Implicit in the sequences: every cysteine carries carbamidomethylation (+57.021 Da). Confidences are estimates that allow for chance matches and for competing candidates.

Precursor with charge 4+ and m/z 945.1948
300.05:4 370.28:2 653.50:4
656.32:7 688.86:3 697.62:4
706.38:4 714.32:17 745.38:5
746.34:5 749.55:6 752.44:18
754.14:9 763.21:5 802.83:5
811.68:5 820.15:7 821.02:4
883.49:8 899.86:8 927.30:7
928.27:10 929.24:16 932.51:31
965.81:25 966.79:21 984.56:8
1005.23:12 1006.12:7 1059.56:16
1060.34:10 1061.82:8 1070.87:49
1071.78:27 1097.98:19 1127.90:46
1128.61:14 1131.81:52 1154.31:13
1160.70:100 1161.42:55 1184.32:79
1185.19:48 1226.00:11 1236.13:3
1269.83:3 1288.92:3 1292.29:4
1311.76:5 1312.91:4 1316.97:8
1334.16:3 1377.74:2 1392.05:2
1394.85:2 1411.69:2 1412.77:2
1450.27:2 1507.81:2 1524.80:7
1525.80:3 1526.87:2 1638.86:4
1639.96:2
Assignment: NNASTDYDLSDKSINPLGGFVHYGEVTN[+0.9840]DFVM[+15.9949]LK
Probability: 85%
Modified residues: deamidation on N28 and oxidation on M32
Precursor error: -0.4 ppm
Bonds covered: 11 of 33
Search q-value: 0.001
Source protein: Large ribosomal subunit protein uL3 (RPL3, P39023)
Protein's organism: Homo sapiens
Residues the ladder does not order: N1-A3, S4-T5, D8-L9, S10-S13, P16-V26, N28-D29, F30-K34
Fragment matches:
653.50 → y5
883.49 → y7
984.56 → y8
1070.87 → y19++
714.32 → y19+++
1127.90 → y20++
752.44 → y20+++
1184.32 → y21++
929.24 → y25+++
1005.23 → y27+++
1059.56 → y28+++
1097.98 → y29+++
1160.70 → y31+++
300.05 → b3
1411.69 → b13
706.38 → b13++
1524.80 → b14
1638.86 → b15
820.15 → b15++
932.51 → b26+++
1154.31 → y31-H2O+++
754.14 → b14-H2O++
965.81 → y17++ or b27+++
1525.80 → b14 isotope
1639.96 → b15 isotope

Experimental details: The study's record names Homo sapiens and Mus musculus. Recorded for this sample: method: CID, ion trap MS/MS peak list (MaxQuant). The proteins had been digested by trypsin. The fragment scans are low resolution (about ±0.5 m/z).